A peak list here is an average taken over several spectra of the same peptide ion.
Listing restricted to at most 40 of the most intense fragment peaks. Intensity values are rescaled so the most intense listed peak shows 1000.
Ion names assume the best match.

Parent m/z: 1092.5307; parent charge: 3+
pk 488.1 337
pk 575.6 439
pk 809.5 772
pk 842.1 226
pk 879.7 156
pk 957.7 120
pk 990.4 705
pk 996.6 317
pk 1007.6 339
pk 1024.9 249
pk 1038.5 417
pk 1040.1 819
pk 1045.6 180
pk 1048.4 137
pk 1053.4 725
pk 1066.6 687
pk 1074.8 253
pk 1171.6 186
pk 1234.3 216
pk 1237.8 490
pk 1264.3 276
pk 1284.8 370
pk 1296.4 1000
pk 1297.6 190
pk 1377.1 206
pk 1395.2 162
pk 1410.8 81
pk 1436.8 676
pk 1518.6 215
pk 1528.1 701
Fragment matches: 575.6 y_6, 809.5 y_8, 1171.6 y_11, 1284.8 y_12, 990.4 y_19^2, 1040.1 y_20^2, 488.1 b_5, 996.6 b_19^2, 1053.4 b_20^2, 1234.3 b_23^2, 1436.8 b_27^2
Best hit: E[Glu->pyro-Glu]FGATPEKPEEVPLDELGAIM[Oxidation]QSSFNGSLGK (prob. 0.90)
Molecular formula: C144H223N35O50S
Calculated mass: 3274.5704 Da
Backbone bonds with an ion: 8 of 30
Source protein: Fatty acid synthase subunit alpha (fas2, Q10289)
Protein's organism: Schizosaccharomyces pombe
Order not fixed by the main ion series: E1-T5, P6-E11, P13-A19, M21-S23, S24-F25, N26-G27, S28-K31

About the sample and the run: Taxonomy: Schizosaccharomyces pombe. Peptide fragmentation: CID. The fragment scans are low resolution (about ±0.5 m/z).